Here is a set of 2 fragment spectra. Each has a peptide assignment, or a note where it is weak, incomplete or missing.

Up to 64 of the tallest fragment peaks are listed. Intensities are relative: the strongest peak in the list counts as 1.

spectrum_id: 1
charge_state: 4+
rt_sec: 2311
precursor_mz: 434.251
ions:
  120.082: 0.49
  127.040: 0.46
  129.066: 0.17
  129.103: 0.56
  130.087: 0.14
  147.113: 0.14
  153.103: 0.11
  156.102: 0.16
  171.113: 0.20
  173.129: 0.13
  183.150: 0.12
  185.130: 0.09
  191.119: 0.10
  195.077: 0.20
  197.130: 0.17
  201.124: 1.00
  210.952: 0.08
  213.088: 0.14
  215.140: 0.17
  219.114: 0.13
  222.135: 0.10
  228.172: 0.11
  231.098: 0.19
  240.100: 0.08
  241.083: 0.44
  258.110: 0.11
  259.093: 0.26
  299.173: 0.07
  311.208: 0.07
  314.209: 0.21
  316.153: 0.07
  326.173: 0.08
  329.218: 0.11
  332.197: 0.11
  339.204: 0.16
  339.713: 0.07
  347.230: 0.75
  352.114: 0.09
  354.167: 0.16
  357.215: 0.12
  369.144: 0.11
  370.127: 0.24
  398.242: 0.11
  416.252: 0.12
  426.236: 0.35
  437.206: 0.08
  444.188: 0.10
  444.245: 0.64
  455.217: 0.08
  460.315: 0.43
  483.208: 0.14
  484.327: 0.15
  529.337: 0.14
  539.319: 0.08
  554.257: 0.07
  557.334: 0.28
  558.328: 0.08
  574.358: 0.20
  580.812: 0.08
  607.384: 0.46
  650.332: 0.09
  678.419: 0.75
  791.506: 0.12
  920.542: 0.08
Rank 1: KVESLQEEIAFLK(lac)K [likely, 75%]
Peak assignments: 120.082 -> Imm-F | 129.103 -> y1-H2O | 130.087 -> y1-NH3 | 147.113 -> y1 | 173.129 -> SL-CO internal | 185.130 -> IA internal | 191.119 -> AF-CO internal | 201.124 -> SL internal | 219.114 -> AF internal | 228.172 -> b2 | 231.098 -> EE-CO internal | 240.100 -> QE-H2O internal | 241.083 -> EE-H2O internal | 258.110 -> QE internal | 259.093 -> EE internal | 314.209 -> LK(lac) internal | 316.153 -> VES internal | 329.218 -> a3 | 332.197 -> IAF internal | 339.204 -> b3-H2O | 339.713 -> y5++ | 347.230 -> y2 | 357.215 -> b3 | 416.252 -> a4 | 426.236 -> b4-H2O | 444.245 -> b4 | 460.315 -> y3 | 529.337 -> a5 | 539.319 -> b5-H2O | 557.334 -> b5 | 580.812 -> y9-NH3++ | 607.384 -> y4 | 678.419 -> y5 | 791.506 -> y6 | 920.542 -> y7

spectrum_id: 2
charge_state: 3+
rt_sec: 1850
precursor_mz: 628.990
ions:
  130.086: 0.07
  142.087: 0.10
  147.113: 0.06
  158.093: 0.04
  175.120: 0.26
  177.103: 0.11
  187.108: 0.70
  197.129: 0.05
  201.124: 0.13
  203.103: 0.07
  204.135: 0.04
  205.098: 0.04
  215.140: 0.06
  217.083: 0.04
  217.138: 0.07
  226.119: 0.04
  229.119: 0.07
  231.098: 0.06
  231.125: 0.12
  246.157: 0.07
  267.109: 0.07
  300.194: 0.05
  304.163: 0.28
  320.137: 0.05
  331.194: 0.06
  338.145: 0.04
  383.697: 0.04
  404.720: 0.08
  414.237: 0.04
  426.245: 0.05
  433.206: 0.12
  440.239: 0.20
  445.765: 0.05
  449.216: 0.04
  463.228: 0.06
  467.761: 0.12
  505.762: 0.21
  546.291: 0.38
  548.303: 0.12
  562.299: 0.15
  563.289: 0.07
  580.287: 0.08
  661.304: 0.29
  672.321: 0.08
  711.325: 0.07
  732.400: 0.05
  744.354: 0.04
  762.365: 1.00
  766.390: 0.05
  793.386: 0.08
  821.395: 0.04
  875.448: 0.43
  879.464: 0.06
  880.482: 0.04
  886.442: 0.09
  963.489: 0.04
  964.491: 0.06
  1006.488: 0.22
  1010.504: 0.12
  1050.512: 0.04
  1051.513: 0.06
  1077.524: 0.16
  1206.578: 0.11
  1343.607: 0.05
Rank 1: LK(cm)NKHEAMITDLEER [likely, 75%]
Peak assignments: 142.087 -> b2-NH3++ | 158.093 -> y1-NH3 | 175.120 -> y1 | 197.129 -> IT-H2O internal | 201.124 -> DL-CO internal | 215.140 -> IT internal | 217.083 -> TD internal | 229.119 -> DL internal | 267.109 -> HE internal | 300.194 -> b2 | 304.163 -> y2 | 320.137 -> HEA-H2O internal | 331.194 -> b5-H2O++ | 338.145 -> HEA internal | 404.720 -> b6++ | 414.237 -> b3 | 433.206 -> y3 | 440.239 -> b7++ | 505.762 -> b8++ | 546.291 -> y4 | 562.299 -> b9++ | 661.304 -> y5 | 672.321 -> y11++ | 744.354 -> y6-H2O | 762.365 -> y6 | 793.386 -> y13++ | 875.448 -> y7 | 879.464 -> b7 | 886.442 -> y14++ | 1006.488 -> y8 | 1010.504 -> b8 | 1077.524 -> y9 | 1206.578 -> y10 | 1343.607 -> y11

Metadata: The sample is from Homo sapiens. The digest was prepared with trypsin. The measurements used Orbitrap Fusion as the mass spectrometer and HCD for fragmentation.